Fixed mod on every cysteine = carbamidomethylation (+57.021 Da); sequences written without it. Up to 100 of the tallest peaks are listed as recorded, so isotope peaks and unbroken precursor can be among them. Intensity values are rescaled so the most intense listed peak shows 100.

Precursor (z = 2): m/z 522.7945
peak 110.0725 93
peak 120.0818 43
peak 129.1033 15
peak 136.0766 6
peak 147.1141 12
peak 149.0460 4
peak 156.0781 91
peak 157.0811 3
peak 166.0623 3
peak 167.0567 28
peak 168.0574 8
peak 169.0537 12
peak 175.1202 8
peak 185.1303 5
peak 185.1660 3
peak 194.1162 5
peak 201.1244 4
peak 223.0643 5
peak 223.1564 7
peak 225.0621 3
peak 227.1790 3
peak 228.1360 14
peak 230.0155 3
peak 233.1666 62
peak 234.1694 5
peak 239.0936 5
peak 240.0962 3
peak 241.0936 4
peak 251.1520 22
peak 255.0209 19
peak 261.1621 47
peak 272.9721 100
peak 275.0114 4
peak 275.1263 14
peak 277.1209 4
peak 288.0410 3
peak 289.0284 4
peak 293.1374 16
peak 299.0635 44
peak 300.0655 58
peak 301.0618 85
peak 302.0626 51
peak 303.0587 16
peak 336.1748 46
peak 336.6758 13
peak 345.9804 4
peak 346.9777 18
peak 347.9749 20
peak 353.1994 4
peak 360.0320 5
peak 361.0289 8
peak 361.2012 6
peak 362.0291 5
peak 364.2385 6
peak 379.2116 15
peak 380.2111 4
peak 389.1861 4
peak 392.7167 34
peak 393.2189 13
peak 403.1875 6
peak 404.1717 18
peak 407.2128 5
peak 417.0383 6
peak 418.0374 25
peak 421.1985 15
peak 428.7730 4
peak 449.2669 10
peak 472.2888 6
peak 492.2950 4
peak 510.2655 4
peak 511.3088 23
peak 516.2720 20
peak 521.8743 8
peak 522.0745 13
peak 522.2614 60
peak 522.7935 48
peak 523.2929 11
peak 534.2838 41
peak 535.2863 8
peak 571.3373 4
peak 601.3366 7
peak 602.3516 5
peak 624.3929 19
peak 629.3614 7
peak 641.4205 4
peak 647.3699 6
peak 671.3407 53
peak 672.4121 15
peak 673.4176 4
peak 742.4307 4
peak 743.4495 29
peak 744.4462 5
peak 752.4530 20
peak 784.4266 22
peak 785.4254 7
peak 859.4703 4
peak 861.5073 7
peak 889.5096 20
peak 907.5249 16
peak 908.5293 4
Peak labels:
- 110.0725: Imm-H
- 156.0781: y(1)
- 233.1666: a(2)
- 671.3407: y(5)
- 522.7935: prec++
- 261.1621: b(2)
- 336.1748: y(5)++
- 120.0818: Imm-F
- 534.2838: y(4)
- 392.7167: y(6)++
- 511.3088: b(4)
- 251.1520: int(IH)
- 784.4266: y(6)
- 752.4530: b(6)
- 516.2720: y(4)-H2O
- 889.5096: b(7)
- 624.3929: b(5)
- 404.1717: y(3)-NH3
- 293.1374: y(2)
- 379.2116: int(HIQ)
- 421.1985: y(3)
- 275.1263: y(2)-H2O
- 393.2189: y(6)++ 13C
- 336.6758: y(5)++ 13C
- 523.2929: prec++ 13C
- 535.2863: y(4) 13C
- 785.4254: y(6) 13C
- 223.1564: int(IH-CO)
- 403.1875: y(3)-H2O
- 364.2385: int(LIH)
- 234.1694: a(2) 13C
- 380.2111: int(HIQ) 13C
- 492.2950: int(IHIQ)
- 227.1790: int(LI)
- 157.0811: y(1) 13C
Rank 1: FLIHIQHH
Confidence: 0.99
Modifications: none
Formula: C50H73N15O10
Theoretical neutral mass: 1043.5665 Da
Precursor error: +7.6 ppm
Explained intensity: 50%
Bonds covered: 6 of 7
From protein: Phosphatidylinositol-3-phosphate phosphatase MTMR7 (MTMR7, Q9Y216)
Residues: 423-430
Taxon: Homo sapiens
Precursor neutral mass: 1043.574 Da

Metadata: Source species: Homo sapiens. Tandem mass spectra were obtained by HCD.